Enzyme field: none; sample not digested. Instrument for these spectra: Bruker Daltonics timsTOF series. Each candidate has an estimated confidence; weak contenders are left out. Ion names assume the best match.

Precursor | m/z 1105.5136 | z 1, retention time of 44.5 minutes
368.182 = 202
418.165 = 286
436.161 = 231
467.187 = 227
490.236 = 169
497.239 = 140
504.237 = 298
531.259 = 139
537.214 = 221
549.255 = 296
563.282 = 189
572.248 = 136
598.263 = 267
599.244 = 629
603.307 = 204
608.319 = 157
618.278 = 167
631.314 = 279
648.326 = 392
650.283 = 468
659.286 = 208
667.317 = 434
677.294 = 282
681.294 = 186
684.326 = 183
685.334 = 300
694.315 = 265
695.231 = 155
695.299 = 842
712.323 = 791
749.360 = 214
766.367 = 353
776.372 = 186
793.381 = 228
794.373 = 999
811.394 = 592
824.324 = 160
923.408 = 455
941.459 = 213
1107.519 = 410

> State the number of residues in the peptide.
Number of residues: 9.

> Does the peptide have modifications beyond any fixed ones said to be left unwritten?
Modifications to report: none.

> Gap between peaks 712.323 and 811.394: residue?
A residue mass of 99.068, that of valine (V), matches the observed gap of 99.071.

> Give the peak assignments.
794.373 -> b7-NH3 | 695.299 -> b6-NH3 | 712.323 -> b6 | 599.244 -> b5 | 811.394 -> b7 | 923.408 -> b8-NH3 | 694.315 -> b6-H2O | 793.381 -> b7-H2O | 684.326 -> a6 | 608.319 -> y5

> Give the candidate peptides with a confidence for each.
YYGNTLVEF, 98%

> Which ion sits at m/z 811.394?
The peak at m/z 811.394 is the ion b7, which here means the first 7 residues (YYGNTLV), charge 1+.

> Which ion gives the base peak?
m/z: 794.373 | Ion: b7-NH3 | Description: the first 7 residues (YYGNTLV), charge 1+ after loss of ammonia

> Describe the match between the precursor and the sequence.
The m/z calculates to 1105.5201, so the error is -5.8 ppm.

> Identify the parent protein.
Olfactomedin-like protein 2B (OLFML2B, Q68BL8), residues 534 to 542.